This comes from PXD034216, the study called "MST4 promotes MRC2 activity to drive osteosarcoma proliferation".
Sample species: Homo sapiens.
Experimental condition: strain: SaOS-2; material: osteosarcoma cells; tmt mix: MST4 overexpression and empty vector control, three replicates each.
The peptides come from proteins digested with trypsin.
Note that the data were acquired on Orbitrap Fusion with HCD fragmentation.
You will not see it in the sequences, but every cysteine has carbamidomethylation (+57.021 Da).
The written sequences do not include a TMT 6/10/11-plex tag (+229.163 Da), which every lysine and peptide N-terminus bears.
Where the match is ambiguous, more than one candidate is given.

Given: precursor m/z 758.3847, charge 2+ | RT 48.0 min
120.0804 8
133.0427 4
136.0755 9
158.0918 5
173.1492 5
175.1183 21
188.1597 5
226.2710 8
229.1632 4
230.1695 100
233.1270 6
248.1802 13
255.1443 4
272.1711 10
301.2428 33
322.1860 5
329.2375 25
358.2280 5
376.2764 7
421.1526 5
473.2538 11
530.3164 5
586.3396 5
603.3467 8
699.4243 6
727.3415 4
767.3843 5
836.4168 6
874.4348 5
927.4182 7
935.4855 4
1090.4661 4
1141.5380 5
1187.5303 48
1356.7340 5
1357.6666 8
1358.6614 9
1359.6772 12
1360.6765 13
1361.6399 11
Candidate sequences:
- VPYCSVVCFR [99%]
Formula: C65[13C]4H107N16[15N]O17S2; Precursor mass error: -1.9 ppm; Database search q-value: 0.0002; From protein: Zinc finger HIT domain-containing protein 3 (ZNHIT3, Q15649); Organism: Homo sapiens; Precursor neutral mass: 1514.755 Da
Marked peaks:
120.0804 8 imm(F)
133.0427 4 imm(C(cam))
136.0755 9 imm(Y)
158.0918 5 y1-NH3
173.1492 5 ?
175.1183 21 y1
188.1597 5 ?
226.2710 8 ?
229.1632 4 ?
230.1695 100 intact tag
233.1270 6 ?
248.1802 13 ?
255.1443 4 ?
272.1711 10 ?
301.2428 33 a1
322.1860 5 y2
329.2375 25 b1
358.2280 5 ?
376.2764 7 ?
421.1526 5 int. PYC
473.2538 11 ?
530.3164 5 ?
586.3396 5 ?
603.3467 8 ?
699.4243 6 ?
727.3415 4 ?
767.3843 5 y6
836.4168 6 b5
874.4348 5 ?
927.4182 7 y7
935.4855 4 b6
1090.4661 4 ?
1141.5380 5 ?
1187.5303 48 y9
1356.7340 5 ?
1357.6666 8 ?
1358.6614 9 ?
1359.6772 12 ?
1360.6765 13 ?
1361.6399 11 ?